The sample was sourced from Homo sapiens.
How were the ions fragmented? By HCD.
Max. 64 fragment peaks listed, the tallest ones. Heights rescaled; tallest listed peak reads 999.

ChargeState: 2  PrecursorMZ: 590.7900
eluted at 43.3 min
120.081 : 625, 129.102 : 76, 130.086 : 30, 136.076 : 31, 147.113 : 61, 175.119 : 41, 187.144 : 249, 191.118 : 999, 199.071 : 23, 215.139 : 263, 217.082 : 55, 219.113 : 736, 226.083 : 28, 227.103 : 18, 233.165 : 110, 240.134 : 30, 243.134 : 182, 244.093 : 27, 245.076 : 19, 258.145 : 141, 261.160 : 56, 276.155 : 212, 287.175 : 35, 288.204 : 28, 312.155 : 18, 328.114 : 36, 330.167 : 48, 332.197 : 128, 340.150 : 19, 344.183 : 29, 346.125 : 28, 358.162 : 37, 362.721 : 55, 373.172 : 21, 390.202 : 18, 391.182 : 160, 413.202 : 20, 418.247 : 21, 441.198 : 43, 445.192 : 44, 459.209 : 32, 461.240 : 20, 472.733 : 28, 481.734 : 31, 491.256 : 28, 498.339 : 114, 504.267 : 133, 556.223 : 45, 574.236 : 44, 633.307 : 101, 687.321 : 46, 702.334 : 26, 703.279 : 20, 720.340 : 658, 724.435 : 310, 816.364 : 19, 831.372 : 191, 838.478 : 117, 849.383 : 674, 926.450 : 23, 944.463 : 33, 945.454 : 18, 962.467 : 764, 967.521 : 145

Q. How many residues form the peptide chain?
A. Number of residues: 10.

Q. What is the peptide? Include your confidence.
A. AFLESELDEK
Chance of being right: 0.99
Could also be: nothing close

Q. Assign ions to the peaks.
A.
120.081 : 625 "imm. F", 129.102 : 76 "y1-H2O", 130.086 : 30 "y1-NH3", 136.076 : 31 "unknown", 147.113 : 61 "y1", 175.119 : 41 "unknown", 187.144 : 249 "unknown", 191.118 : 999 "a2", 199.071 : 23 "internal ES-H2O", 215.139 : 263 "internal LE-CO", 217.082 : 55 "internal ES", 219.113 : 736 "b2", 226.083 : 28 "unknown", 227.103 : 18 "unknown", 233.165 : 110 "internal FL-CO", 240.134 : 30 "unknown", 243.134 : 182 "internal LE", 244.093 : 27 "unknown", 245.076 : 19 "internal DE", 258.145 : 141 "y2-H2O", 261.160 : 56 "internal FL", 276.155 : 212 "y2", 287.175 : 35 "unknown", 288.204 : 28 "unknown", 312.155 : 18 "internal LES-H2O", 328.114 : 36 "internal ESE-H2O", 330.167 : 48 "internal LES", 332.197 : 128 "b3", 340.150 : 19 "internal ELD-H2O", 344.183 : 29 "unknown", 346.125 : 28 "internal ESE", 358.162 : 37 "internal ELD", 362.721 : 55 "unknown", 373.172 : 21 "y3-H2O", 390.202 : 18 "internal FLE", 391.182 : 160 "y3", 413.202 : 20 "unknown", 418.247 : 21 "unknown", 441.198 : 43 "unknown", 445.192 : 44 "internal SELD", 459.209 : 32 "internal LESE", 461.240 : 20 "b4", 472.733 : 28 "y8-H2O 2+", 481.734 : 31 "y8 2+", 491.256 : 28 "unknown", 498.339 : 114 "unknown", 504.267 : 133 "y4", 556.223 : 45 "unknown", 574.236 : 44 "unknown", 633.307 : 101 "y5", 687.321 : 46 "unknown", 702.334 : 26 "y6-H2O", 703.279 : 20 "unknown", 720.340 : 658 "y6", 724.435 : 310 "unknown", 816.364 : 19 "unknown", 831.372 : 191 "y7-H2O", 838.478 : 117 "unknown", 849.383 : 674 "y7", 926.450 : 23 "unknown", 944.463 : 33 "y8-H2O", 945.454 : 18 "unknown", 962.467 : 764 "y8", 967.521 : 145 "unknown"

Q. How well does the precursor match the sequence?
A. Calculated m/z 590.7902 implies an error of -0.4 ppm.

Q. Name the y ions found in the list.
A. y1, y2, y3, y4, y5, y6, y7 and y8.

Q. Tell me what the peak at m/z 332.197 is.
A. m/z 332.197 is due to b3, that is, the first 3 residues (AFL), charge 1+.

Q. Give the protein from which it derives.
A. Nuclear distribution protein nudE homolog 1 (NDE1, Q9NXR1), residues 150 to 159 (other genes whose proteins hold it: 1).